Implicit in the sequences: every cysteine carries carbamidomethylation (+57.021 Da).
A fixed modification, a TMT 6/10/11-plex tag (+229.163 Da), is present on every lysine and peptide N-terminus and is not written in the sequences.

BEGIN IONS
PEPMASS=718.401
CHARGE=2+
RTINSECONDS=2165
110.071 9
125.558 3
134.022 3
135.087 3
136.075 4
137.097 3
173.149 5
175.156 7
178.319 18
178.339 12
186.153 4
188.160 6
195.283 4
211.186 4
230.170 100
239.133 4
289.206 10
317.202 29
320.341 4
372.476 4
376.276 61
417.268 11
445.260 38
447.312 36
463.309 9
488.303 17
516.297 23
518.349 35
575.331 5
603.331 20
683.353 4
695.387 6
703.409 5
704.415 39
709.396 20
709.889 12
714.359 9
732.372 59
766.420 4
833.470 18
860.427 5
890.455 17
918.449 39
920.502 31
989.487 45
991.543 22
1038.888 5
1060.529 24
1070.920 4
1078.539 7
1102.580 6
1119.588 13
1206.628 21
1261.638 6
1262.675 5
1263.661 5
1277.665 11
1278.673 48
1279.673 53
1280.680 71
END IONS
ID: SQASEWAAK
Est. probability: 0.99
Could also be: none
Calculated mass: 1434.7873 Da
Bond coverage: 8 of 8
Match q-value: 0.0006
From protein: Glucosamine-6-phosphate deaminase 1 (GNPDA1, P46926)
Measured neutral mass: 1434.787 Da
Termini: one end was not made by the enzyme
Fragment assignments: intact tag (230.170); y1 (376.276); b5 (732.372); b7 (989.487); b6 (918.449); b2 (445.260); y2 (447.312); y3 (518.349); y6 (920.502); b1 (317.202); b8 (1060.529); b3 (516.297); y7 (991.543); precursor-H2O++ (709.396); b4 (603.331); y5 (833.470); a6 (890.455); a3 (488.303); y8 (1119.588); precursor-NH3++ (709.889); a2 (417.268); a1 (289.206); b5-H2O (714.359); y8-NH3 (1102.580); a4 (575.331)

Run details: The sample was sourced from Homo sapiens. Recorded for this sample: material: cultured cells. Cleavage enzyme: trypsin. Instrument = Orbitrap Fusion Lumos; fragmentation = HCD.